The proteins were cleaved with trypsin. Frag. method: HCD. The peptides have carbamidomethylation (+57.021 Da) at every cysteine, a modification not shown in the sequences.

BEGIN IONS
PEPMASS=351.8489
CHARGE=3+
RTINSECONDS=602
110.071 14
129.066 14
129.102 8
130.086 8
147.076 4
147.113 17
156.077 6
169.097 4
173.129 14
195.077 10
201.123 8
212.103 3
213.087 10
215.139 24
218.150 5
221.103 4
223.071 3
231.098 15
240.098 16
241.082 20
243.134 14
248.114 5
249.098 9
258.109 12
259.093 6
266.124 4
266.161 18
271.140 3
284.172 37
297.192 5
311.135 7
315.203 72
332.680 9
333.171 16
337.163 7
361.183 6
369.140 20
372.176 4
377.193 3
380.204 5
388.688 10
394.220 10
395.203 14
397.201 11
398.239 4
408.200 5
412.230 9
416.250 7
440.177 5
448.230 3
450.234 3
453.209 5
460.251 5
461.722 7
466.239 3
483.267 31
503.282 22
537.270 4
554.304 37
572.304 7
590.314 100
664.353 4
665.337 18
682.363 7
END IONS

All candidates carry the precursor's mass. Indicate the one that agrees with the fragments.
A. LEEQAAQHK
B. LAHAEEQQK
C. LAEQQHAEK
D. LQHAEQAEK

Choice A (LEEQAAQHK).

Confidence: almost certain, 99%
Peak annotations:
  147.113 y1
  284.172 y2
  412.230 y3
  483.267 y4
  554.304 y5
  682.363 y6
  271.140 y7+++
  243.134 b2
  372.176 b3
  129.102 y1-H2O
  130.086 y1-NH3
  266.161 y2-H2O
  394.220 y3-H2O
  395.203 y3-NH3
  466.239 y4-NH3
  665.337 y6-NH3
  333.171 y6-NH3++
  397.201 y7-H2O++
  461.722 y8-H2O++
  215.139 a2
  337.163 internal AQH
  408.200 internal AAQH
  110.071 Imm-H